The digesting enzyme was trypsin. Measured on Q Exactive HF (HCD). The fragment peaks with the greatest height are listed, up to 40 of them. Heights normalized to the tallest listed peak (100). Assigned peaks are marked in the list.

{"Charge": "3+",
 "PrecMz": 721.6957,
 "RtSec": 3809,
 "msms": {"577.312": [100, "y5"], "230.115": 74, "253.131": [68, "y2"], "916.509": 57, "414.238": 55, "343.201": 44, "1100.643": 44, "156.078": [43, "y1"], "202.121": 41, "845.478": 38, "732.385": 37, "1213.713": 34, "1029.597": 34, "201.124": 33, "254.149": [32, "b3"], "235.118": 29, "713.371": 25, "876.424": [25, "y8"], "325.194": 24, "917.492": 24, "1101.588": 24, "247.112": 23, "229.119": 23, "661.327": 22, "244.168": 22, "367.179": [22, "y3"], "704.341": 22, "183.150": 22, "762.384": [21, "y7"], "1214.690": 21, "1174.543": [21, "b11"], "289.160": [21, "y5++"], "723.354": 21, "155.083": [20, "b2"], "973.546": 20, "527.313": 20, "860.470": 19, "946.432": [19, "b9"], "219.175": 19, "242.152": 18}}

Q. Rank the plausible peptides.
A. {"GPVVMAEDFLDINGQPINPH": "almost certain, 99%"}